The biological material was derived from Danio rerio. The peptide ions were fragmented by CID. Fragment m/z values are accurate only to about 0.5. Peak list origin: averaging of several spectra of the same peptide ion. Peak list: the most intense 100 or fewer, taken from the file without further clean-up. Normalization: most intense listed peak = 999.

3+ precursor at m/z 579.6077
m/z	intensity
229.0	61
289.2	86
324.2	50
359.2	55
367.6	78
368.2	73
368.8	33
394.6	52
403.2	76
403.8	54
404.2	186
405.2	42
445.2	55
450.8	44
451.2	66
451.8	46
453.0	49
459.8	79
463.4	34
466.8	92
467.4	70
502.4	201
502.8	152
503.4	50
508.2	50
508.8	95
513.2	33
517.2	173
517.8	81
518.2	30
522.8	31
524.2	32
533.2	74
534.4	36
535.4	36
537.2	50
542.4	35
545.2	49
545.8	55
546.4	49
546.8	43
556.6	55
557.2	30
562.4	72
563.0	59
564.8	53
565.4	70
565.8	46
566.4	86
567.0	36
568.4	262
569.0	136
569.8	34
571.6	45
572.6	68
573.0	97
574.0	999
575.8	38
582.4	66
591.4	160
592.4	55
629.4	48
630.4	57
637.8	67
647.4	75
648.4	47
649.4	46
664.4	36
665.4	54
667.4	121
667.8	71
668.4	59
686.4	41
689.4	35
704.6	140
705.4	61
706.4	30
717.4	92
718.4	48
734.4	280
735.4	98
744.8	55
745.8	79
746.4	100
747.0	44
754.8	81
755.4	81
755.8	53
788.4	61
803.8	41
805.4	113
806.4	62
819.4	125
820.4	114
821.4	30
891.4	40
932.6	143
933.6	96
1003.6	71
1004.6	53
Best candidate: IDYAQLDIASNEDNR - 0.99
Mods: none
Formula: C72H113N21O29
Calculated monoisotopic mass: 1735.8013 Da
Share of listed intensity explained: 34%
Bonds covered: 11 of 14
Stretches of unproven order: I1-D2, Y3-A4, N14-R15
Assignments:
y2 289.2
y3 404.2
y3 iso1 405.2
b4 463.4
b8(2+) 466.8
b9(2+) 502.4
y9(2+) 517.2
y4 533.2
b5 591.4
b5 iso1 592.4
y5 647.4
b12(2+) 667.4
b6 704.6
b6 iso1 705.4
y6-17 717.4
y6-17 iso1 718.4
y6 734.4
y6 iso1 735.4
y13(2+) 754.8
y7 805.4
y7 iso1 806.4
b7 819.4
b8 932.6
b8 iso1 933.6
b9 1003.6
b9 iso1 1004.6